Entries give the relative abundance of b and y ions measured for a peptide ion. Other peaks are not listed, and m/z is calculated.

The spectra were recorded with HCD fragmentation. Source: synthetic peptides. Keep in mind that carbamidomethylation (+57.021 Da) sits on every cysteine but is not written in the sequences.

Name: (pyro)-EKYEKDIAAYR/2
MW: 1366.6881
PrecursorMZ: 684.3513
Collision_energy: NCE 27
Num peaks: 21
175.119 220 y(1)
240.134 370 b(2)
338.182 150 y(2)
403.198 350 b(3)
409.219 270 y(3)
418.735 70 y(7) 2+
480.257 529 y(4)
483.256 70 y(8) 2+
532.240 500 b(4)
564.788 440 y(9) 2+
593.341 599 y(5)
660.335 280 b(5)
708.367 999 y(6)
775.362 250 b(6)
836.462 769 y(7)
888.446 190 b(7)
959.483 100 b(8)
965.505 509 y(8)
1030.520 70 b(9)
1128.568 280 y(9)
1193.584 140 b(10)

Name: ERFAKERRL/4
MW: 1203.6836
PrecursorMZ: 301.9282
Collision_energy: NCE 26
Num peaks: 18
143.579 10 b(2) 2+
222.656 140 y(3) 2+
258.164 40 y(6) 3+
286.151 220 b(2)
287.177 360 y(4) 2+
288.203 30 y(2)
306.503 40 b(7) 3+
307.187 50 y(7) 3+
351.224 999 y(5) 2+
358.537 190 b(8) 3+
359.221 420 y(8) 3+
386.743 769 y(6) 2+
433.219 150 b(3)
444.304 20 y(3)
459.251 40 b(7) 2+
460.277 240 y(7) 2+
504.257 30 b(4)
632.352 10 b(5)

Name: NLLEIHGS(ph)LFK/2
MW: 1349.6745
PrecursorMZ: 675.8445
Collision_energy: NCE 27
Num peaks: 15
147.113 380 y(1)
228.134 999 b(2)
294.181 160 y(2)
341.218 649 b(3)
470.261 480 b(4)
505.739 60 y(8) 2+
562.281 430 y(9) 2+
583.345 120 b(5)
631.285 130 y(5)
720.404 220 b(6)
768.344 340 y(6)
881.428 350 y(7)
1010.471 450 y(8)
1123.555 500 y(9)
1204.576 120 b(10)

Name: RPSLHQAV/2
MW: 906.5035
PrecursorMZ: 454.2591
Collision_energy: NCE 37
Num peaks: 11
118.086 110 y(1)
189.123 50 y(2)
254.161 20 b(2)
296.172 260 b(5) 2+
317.182 10 y(3)
341.193 50 b(3)
360.201 430 b(6) 2+
395.720 50 b(7) 2+
454.277 569 b(4)
591.336 999 b(5)
719.395 30 b(6)

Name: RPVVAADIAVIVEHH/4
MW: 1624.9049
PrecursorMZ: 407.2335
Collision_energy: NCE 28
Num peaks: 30
156.077 280 y(1)
254.161 170 b(2)
261.127 20 y(4) 2+
262.171 70 b(5) 2+
293.136 130 y(2)
297.690 20 b(6) 2+
317.669 60 y(5) 2+
353.230 999 b(3)
355.203 30 b(7) 2+
367.203 40 y(6) 2+
402.722 90 y(7) 2+
411.745 30 b(8) 2+
422.178 160 y(3)
452.298 599 b(4)
459.264 50 y(8) 2+
516.777 90 y(9) 2+
521.247 350 y(4)
523.335 310 b(5)
552.296 90 y(10) 2+
587.814 60 y(11) 2+
594.372 50 b(6)
634.331 460 y(5)
709.399 150 b(7)
733.399 280 y(6)
735.409 20 y(14) 2+
804.436 280 y(7)
822.483 40 b(8)
893.520 50 b(9)
917.520 20 y(8)
1032.547 20 y(9)

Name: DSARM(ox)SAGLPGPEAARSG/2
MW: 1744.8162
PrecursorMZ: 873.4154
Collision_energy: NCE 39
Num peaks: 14
203.066 30 b(2)
319.172 20 y(3)
390.210 10 y(4)
421.212 10 y(9) 2+
430.204 50 b(4)
461.247 100 y(5)
687.342 30 y(7)
744.363 30 y(8)
841.416 999 y(9)
905.415 20 b(9)
954.500 20 y(10)
1011.522 50 y(11)
1082.559 60 y(12)
1169.591 50 y(13)

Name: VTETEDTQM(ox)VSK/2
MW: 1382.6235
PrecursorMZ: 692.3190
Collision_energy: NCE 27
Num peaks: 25
147.113 110 y(1)
201.123 619 b(2)
234.145 400 y(2)
330.166 120 b(3)
333.213 150 y(3)
431.214 140 b(4)
477.216 30 y(8) 2+
480.249 170 y(4)
527.740 110 y(9) 2+
560.256 90 b(5)
592.261 150 y(10) 2+
608.307 170 y(5)
642.785 290 y(11) 2+
675.283 60 b(6)
709.355 280 y(6)
776.331 20 b(7)
824.382 689 y(7)
904.389 30 b(8)
953.424 589 y(8)
1051.425 60 b(9)
1054.472 999 y(9)
1150.493 60 b(10)
1183.515 759 y(10)
1237.525 20 b(11)
1284.562 140 y(11)

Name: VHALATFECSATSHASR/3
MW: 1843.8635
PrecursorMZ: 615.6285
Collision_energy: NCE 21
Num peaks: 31
237.135 380 b(2)
262.151 10 y(2)
308.172 110 b(3)
329.667 20 y(6) 2+
333.188 20 y(3)
408.702 10 y(8) 2+
421.256 40 b(4)
435.229 20 b(8) 2+
470.247 30 y(4)
488.717 40 y(9) 2+
492.293 40 b(5)
515.245 20 b(9) 2+
553.238 40 y(10) 2+
557.279 40 y(5)
593.341 20 b(6)
626.772 50 y(11) 2+
644.803 20 b(12) 2+
658.327 70 y(6)
677.296 110 y(12) 2+
712.815 200 y(13) 2+
729.364 40 y(7)
740.409 20 b(7)
756.849 10 b(14) 2+
769.357 230 y(14) 2+
792.367 20 b(15) 2+
804.875 999 y(15) 2+
816.396 50 y(8)
835.883 10 b(16) 2+
869.452 30 b(8)
873.405 10 y(16) 2+
976.427 40 y(9)

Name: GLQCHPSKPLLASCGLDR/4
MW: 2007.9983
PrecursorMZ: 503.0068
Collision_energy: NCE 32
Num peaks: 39
171.113 260 b(2)
175.119 320 y(1)
202.119 20 y(3) 2+
230.629 20 y(4) 2+
290.146 210 y(2)
299.171 40 b(3)
310.645 190 y(5) 2+
354.161 100 y(6) 2+
389.679 40 y(7) 2+
390.677 10 b(7) 2+
403.230 150 y(3)
446.221 40 y(8) 2+
460.251 999 y(4)
502.763 170 y(9) 2+
517.608 40 y(14) 3+
536.266 20 b(15) 3+
551.290 80 y(10) 2+
559.792 30 b(10) 2+
570.952 130 y(15) 3+
596.261 70 b(5)
612.303 20 b(17) 3+
613.638 100 y(16) 3+
615.337 50 y(11) 2+
616.334 70 b(11) 2+
620.282 450 y(5)
651.333 10 y(17) 3+
651.853 50 b(12) 2+
658.853 20 y(12) 2+
695.369 40 b(13) 2+
707.314 519 y(6)
775.384 20 b(14) 2+
775.909 40 y(14) 2+
778.351 629 y(7)
780.346 80 b(7)
803.895 20 b(15) 2+
891.435 210 y(8)
908.441 130 b(8)
1004.519 40 y(9)
1101.572 100 y(10)

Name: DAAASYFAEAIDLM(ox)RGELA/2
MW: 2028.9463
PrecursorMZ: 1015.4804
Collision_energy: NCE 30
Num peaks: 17
187.071 490 b(2)
203.139 230 y(2)
258.108 999 b(3)
329.146 370 b(4)
416.178 260 b(5)
545.304 190 y(5)
579.241 180 b(6)
692.340 210 y(6)
726.309 200 b(7)
797.346 240 b(8)
805.424 440 y(7)
920.451 699 y(8)
1033.535 320 y(9)
1104.572 589 y(10)
1233.614 519 y(11)
1304.651 629 y(12)
1451.720 300 y(13)

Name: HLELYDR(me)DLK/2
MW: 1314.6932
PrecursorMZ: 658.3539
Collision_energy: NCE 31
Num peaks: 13
251.150 699 b(2)
260.197 50 y(2)
380.193 160 b(3)
493.277 40 b(4)
528.759 190 b(8) 2+
545.341 120 y(4)
585.301 80 b(9) 2+
589.824 150 y(9) 2+
823.431 140 y(6)
936.515 280 y(7)
1056.511 130 b(8)
1065.557 999 y(8)
1178.642 350 y(9)

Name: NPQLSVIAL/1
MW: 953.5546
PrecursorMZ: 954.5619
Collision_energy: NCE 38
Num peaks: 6
203.139 20 y(2)
212.103 160 b(2)
340.162 999 b(3)
453.246 220 b(4)
540.278 120 b(5)
639.346 30 b(6)

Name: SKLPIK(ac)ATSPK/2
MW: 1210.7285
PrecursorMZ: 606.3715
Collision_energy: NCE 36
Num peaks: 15
147.113 20 y(1)
216.134 490 b(2)
244.166 130 y(2)
270.181 230 b(5) 2+
329.218 380 b(3)
331.198 80 y(3)
355.234 10 b(6) 2+
432.245 70 y(4)
442.266 260 y(8) 2+
498.808 40 y(9) 2+
503.282 130 y(5)
673.388 210 y(6)
786.472 90 y(7)
883.525 999 y(8)
996.609 200 y(9)

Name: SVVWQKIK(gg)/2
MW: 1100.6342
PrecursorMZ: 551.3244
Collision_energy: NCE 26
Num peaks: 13
187.108 609 b(2)
261.156 210 y(1)
286.176 230 b(3)
374.240 90 y(2)
408.740 270 y(5) 2+
458.274 360 y(6) 2+
472.255 90 b(4)
502.335 280 y(3)
600.314 20 b(5)
630.393 490 y(4)
816.473 999 y(5)
841.493 130 b(7)
915.541 500 y(6)